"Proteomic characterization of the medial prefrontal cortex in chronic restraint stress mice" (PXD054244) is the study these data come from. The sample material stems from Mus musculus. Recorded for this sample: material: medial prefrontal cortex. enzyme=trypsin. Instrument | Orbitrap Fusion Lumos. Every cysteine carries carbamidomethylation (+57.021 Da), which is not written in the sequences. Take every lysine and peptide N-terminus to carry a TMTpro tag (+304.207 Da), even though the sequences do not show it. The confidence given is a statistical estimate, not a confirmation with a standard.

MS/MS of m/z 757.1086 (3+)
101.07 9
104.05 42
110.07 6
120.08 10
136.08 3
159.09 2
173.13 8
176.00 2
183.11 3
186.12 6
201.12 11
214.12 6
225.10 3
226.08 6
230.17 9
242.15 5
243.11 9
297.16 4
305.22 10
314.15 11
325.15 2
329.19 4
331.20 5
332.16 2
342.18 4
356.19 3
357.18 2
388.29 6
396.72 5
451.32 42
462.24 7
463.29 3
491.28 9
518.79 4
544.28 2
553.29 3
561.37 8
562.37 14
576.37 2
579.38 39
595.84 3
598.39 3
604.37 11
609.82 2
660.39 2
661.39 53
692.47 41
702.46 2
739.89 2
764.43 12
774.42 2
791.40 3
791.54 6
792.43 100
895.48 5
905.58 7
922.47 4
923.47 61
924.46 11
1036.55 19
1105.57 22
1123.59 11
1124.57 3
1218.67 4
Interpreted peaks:
451.32 y1
579.38 y2
692.47 y3
905.58 y5
491.28 b2
604.37 b3
661.39 b4
792.43 b5
923.47 b6
1036.55 b7
1123.59 b8
561.37 y2-H2O
774.42 b5-H2O
1105.57 b8-H2O
1218.67 b9-H2O
463.29 a2
576.37 a3
764.43 a5
895.48 a6
173.13 int LS-CO
183.11 int LS-H2O
186.12 int NV-CO
201.12 int LS
214.12 int NV
242.15 int LQ
243.11 int QN
314.15 int MLS-H2O
332.16 int MLS
342.18 int QNV
356.19 int LQN
101.07 immonium Q
104.05 immonium M
305.22 tag ion
Putative peptide: GELGMMLSLQNVIQK
Confidence: 0.99
Modified residues: only the fixed ones; Monoisotopic mass: 2268.2831 Da; Precursor mass error: +9.2 ppm; Bond coverage: 11 of 14; From protein: Armadillo repeat-containing protein 1 (Armc1, Q9D7A8); Location: 78-92; Measured neutral mass: 2268.304 Da; Residues whose order the peaks leave open: G1-E2, L9-Q10, N11-V12